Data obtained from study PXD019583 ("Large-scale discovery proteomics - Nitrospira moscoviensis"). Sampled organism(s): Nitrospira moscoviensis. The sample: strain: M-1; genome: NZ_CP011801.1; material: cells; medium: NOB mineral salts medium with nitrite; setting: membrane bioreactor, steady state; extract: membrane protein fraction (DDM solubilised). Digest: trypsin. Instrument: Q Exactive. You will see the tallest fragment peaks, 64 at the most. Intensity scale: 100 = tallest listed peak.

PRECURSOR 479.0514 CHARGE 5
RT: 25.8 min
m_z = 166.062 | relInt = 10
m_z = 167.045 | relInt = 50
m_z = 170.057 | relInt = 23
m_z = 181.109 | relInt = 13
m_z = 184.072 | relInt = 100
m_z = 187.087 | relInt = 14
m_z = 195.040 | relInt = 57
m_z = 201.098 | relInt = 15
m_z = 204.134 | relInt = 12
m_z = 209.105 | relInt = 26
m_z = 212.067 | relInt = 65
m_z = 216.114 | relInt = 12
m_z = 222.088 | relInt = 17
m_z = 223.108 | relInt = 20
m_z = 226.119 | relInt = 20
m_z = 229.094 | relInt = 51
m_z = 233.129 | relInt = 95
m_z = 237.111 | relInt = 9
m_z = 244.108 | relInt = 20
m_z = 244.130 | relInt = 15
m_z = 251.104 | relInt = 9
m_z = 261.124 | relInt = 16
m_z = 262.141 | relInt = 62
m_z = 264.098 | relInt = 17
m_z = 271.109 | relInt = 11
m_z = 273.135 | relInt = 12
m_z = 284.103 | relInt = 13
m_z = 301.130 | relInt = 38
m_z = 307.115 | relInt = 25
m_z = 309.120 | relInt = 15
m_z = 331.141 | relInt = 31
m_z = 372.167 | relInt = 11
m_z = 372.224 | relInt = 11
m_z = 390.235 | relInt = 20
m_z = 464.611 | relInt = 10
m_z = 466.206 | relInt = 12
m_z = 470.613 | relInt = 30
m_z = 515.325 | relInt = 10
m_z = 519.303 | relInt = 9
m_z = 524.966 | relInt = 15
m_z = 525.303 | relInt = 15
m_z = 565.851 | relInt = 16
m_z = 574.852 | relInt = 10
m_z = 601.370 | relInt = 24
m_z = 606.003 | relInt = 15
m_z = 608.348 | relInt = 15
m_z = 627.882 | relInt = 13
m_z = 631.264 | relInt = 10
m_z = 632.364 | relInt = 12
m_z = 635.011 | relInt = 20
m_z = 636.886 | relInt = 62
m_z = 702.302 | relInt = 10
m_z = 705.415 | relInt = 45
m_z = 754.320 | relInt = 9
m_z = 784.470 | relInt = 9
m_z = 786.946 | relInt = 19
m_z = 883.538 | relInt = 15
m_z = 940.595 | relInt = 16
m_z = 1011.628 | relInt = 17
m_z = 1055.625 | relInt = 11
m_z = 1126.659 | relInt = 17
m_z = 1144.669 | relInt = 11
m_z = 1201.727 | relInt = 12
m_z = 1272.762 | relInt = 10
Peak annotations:
mz,ion
201.098,a2
212.067,b2-NH3
229.094,b2
244.130,y2-H2O
262.141,y2
309.120,b3-NH3
331.141,int(SGW)
372.167,int(YHA)
372.224,y3-H2O
390.235,y3
470.613,y13+++
515.325,y9++
524.966,y14+++
525.303,y14+++ isotope
565.851,y10++
601.370,y11++
606.003,y16+++
627.882,y12-H2O++
635.011,y17+++
636.886,y12++
705.415,y13++
754.320,int(PYSGWY)
786.946,y14++
1011.628,y9-H2O
1201.727,y11
1272.762,y12
Proposed sequence: NNPYSGWYHAATTVRLAVKDK, firm, 99%
PTMs: none | Calculated monoisotopic mass: 2390.2131 Da | Error: +3.1 ppm | Matched intensity: 44% | Taxon: Nitrospira moscoviensis | Measured neutral mass: 2390.221 Da